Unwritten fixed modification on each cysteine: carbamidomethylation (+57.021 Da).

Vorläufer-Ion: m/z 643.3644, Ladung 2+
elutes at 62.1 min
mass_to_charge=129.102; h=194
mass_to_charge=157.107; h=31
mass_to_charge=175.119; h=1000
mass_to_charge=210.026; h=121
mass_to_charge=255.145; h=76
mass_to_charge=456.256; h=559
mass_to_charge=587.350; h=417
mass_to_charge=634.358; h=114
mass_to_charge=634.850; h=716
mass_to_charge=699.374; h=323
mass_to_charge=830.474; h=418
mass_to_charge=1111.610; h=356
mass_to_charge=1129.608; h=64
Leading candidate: RLADKDLALDR [probable, 90%]
Chemical formula: C54H96N18O18; Calculated mass: 1284.7150 Da; Share of listed intensity explained: 90%; Source protein: Glycine dehydrogenase (decarboxylating) 1 (gcvP1, Q88P65); Position in protein: 489-499; Taxon: Pseudomonas putida; Precursor neutral mass: 1284.714 Da
Assignments:
157.107: y1-H2O
175.119: y1
456.256: b4
587.350: y5
634.358: p-H2O^2
634.850: p-NH3^2
699.374: b6
830.474: y7
1111.610: b10

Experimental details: The material is from Pseudomonas putida KT2440. Sample details: strain: PaW85 (KT2440 isogenic); material: whole cells; genotype: rluA deletion; medium: M9 glucose + casamino acids; time: mid-log phase. Digestion protease: trypsin. MS instrument: LTQ Orbitrap XL.